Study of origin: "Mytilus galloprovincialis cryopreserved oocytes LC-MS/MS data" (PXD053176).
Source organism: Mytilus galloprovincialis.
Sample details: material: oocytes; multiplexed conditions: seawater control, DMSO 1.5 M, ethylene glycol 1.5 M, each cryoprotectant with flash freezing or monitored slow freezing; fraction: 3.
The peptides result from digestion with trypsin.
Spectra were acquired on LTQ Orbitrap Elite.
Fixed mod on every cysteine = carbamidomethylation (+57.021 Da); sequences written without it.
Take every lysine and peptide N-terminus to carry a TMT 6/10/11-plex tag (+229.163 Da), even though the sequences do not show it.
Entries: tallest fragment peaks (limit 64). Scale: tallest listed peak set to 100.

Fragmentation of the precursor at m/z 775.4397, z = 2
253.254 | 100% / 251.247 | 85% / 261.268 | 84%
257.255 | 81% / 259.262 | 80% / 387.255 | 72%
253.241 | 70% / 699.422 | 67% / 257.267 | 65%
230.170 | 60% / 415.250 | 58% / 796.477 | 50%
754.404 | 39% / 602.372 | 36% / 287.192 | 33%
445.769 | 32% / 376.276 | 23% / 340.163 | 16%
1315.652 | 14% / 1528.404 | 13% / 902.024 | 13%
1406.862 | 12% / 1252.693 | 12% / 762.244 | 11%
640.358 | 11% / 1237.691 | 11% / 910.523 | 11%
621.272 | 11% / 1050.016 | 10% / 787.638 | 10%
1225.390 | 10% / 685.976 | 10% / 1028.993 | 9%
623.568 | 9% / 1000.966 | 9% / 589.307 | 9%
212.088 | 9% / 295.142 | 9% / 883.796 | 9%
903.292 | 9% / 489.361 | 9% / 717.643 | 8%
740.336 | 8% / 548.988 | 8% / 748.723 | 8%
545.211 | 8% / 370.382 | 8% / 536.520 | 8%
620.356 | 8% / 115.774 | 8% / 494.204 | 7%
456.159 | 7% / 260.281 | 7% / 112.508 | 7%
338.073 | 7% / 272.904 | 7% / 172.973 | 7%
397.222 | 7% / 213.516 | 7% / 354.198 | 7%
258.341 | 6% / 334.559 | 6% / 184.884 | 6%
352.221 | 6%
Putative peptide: GQPQGGPPPEK, 99%
Modifications: only the fixed ones; Error: -1.1 ppm; Matched intensity: 33%; Bond coverage: 7 of 10; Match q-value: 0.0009; Organism: Mytilus galloprovincialis; Residues the ladder does not order: P3-Q4, P9-E10
Identified fragments:
* 230.17 = cleaved tag
* 287.19 = b1
* 340.16 = PQGG internal
* 376.28 = y1
* 387.26 = a2
* 415.25 = b2
* 602.37 = y3
* 640.36 = b4
* 699.42 = y4
* 754.40 = b6
* 796.48 = y5
* 910.52 = y7